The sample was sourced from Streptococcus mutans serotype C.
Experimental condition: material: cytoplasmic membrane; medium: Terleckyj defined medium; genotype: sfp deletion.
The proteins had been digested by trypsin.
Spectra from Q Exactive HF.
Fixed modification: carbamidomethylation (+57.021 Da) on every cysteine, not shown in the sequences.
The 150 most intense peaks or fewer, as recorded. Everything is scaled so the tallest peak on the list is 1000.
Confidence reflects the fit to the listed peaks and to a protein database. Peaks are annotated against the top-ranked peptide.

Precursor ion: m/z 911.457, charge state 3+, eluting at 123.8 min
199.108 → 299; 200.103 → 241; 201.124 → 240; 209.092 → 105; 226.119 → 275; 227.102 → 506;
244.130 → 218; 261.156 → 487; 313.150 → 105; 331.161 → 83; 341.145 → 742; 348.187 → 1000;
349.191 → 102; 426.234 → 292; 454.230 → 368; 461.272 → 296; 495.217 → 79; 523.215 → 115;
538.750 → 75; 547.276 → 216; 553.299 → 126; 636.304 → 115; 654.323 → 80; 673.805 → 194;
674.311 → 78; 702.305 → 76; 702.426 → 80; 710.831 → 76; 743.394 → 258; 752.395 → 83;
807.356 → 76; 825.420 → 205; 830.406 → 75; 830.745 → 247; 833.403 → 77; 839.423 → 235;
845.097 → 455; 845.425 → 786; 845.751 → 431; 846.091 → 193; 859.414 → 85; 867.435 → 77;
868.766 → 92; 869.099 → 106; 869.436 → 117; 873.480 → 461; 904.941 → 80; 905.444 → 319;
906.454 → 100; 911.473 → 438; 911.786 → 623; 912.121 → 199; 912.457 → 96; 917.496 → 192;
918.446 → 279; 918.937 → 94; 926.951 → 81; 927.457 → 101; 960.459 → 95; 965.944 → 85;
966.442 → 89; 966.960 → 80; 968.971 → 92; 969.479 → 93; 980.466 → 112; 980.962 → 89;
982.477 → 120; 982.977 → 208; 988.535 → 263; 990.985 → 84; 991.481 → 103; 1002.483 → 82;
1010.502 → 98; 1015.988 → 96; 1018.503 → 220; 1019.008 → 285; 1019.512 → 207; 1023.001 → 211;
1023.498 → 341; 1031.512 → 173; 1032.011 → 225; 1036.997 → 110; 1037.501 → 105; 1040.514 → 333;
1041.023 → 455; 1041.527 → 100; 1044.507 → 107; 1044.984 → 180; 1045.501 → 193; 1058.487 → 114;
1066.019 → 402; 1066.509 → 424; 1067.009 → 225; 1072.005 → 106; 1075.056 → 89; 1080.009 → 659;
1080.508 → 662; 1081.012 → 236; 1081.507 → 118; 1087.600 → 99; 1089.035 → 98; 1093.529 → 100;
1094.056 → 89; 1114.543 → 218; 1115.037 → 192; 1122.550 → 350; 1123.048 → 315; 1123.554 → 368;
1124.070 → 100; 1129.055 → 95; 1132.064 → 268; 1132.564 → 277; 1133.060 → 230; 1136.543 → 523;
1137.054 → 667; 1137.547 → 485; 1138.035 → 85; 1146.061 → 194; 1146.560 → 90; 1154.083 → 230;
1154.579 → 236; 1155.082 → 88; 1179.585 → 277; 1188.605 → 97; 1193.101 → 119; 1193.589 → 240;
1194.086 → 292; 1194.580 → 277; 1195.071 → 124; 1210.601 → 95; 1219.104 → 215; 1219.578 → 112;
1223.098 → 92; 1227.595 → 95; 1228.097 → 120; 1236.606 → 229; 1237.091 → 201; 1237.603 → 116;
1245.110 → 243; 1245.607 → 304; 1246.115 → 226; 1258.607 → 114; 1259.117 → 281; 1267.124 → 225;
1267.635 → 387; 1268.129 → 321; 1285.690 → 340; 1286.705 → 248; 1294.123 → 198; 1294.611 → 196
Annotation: 261.156 y2; 348.187 y3; 461.272 y4; 702.426 y7; 917.496 y9; 988.535 y10; 1285.690 y13; 926.951 y17++; 990.985 y18++; 1040.514 y19++; 1154.083 y21++; 1267.124 y23++; 868.766 y24+++; 200.103 b3; 752.395 b8; 244.130 y2-NH3; 331.161 y3-NH3; 825.420 y16-NH3++; 918.446 y17-NH3++; 982.477 y18-NH3++; 1031.512 y19-H2O++; 1258.607 y23-NH3++; 1294.123 y24-NH3++; 523.215 b6-NH3; 636.304 b7-NH3; 905.444 prec-H2O+++; 226.119 internal-GAP; 341.145 internal-PEN; 454.230 internal-PENI; 553.299 internal-PENIV; 349.191 y3 M+1; 869.099 y24+++ M+1; 869.436 y24+++ M+2; 927.457 y17++ M+1; 982.977 y18-NH3++ M+1; 991.481 y18++ M+1; 1032.011 y19-H2O++ M+1; 1041.023 y19++ M+1; 1041.527 y19++ M+2; 1154.579 y21++ M+1; 1155.082 y21++ M+2; 1259.117 y23-NH3++ M+1; 1267.635 y23++ M+1; 1268.129 y23++ M+2
Proposed peptide: AGAPENIVQWIETPSIANTGALISNK + a calcium ion in place of two protons (+37.947 Da) (site open)
ID confidence: 0.40